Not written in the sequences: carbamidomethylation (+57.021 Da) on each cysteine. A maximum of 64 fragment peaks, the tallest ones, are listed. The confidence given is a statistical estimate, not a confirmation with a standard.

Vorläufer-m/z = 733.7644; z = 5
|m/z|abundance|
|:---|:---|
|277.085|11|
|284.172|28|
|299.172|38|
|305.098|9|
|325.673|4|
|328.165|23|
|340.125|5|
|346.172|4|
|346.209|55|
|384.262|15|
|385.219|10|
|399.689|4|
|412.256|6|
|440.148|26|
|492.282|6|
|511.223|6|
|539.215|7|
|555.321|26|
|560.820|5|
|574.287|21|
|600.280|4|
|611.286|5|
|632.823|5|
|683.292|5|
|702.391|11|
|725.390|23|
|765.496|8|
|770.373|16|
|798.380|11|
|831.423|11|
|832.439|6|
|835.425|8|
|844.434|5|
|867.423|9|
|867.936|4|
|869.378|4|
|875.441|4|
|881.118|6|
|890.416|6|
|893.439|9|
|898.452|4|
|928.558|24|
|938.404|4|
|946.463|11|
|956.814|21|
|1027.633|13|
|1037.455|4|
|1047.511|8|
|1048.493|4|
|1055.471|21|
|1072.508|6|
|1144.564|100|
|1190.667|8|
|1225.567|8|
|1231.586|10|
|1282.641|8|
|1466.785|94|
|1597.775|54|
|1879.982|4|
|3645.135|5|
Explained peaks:
y2: 284.172
b3-18: 328.165
internal-DSH: 340.125
b3: 346.172
y3: 385.219
b7^2+: 399.689
y5: 555.321
b5: 574.287
internal-PMGPVE: 611.286
y6: 702.391
b7: 798.380
y7: 831.423
y15-17^2+: 835.425
b16^2+: 869.378
y8: 946.463
y9: 1047.511
y10: 1144.564
y11: 1231.586
y23-18^2+: 1282.641
Candidates:
1. PTFLDSHPMGPVEEEALKQAQKSPTDEFGITHK (confidence 0.90)
Chemical formula: C162H250N42O53S
Backbone bonds with an ion: 13 of 32
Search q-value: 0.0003
Taxon: Nitrososphaera viennensis

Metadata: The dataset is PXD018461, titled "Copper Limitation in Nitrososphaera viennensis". organism=Nitrososphaera viennensis EN76. The sample: strain: EN76; material: cells; treatment: copper limitation (TETA chelator); time: 13 days; extract: TRIzol protein extract. Digest: trypsin. Measured on Q Exactive Plus. Peaks come from MaxQuant's processed lists, in which most multiply charged fragments are given as 1+.